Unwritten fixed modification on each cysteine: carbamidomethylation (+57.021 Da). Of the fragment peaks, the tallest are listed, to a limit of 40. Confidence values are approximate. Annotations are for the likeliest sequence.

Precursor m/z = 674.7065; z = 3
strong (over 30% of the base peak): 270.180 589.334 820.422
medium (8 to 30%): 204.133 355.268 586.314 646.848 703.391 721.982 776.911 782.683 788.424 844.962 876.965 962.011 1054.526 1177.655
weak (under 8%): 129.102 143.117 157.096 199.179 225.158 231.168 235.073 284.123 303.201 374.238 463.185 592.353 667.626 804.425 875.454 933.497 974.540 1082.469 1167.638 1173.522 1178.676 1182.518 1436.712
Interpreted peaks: y2 (204.133), y3 (303.201), y4 (374.238), y6 (586.314), y12 (1177.655), y12++ (589.334), y13++ (646.848), y14++ (703.391), y15++ (776.911), y16++ (820.422), y17++ (876.965), y18++ (933.497), y19++ (962.011), b2 (157.096), b3 (270.180), y16-CH4SO++ (788.424), y17-CH4SO++ (844.962), a2 (129.102), int. SM(+15.99) (235.073), int. PDA (284.123), int. SM(+15.99)ID (463.185), int. PPRAAV (592.353)
Rank 1: VGLISM(+15.99)IDPPRAAVPDAVGK - secure
Formula: C89H152N24O27S
Matched intensity: 80%
Protein match: Sodium/potassium-transporting ATPase subunit alpha-1 (ATP1A1, P05023)
Protein positions: 586-605

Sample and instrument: Source organism: Homo sapiens. MS2 fragmentation method: HCD.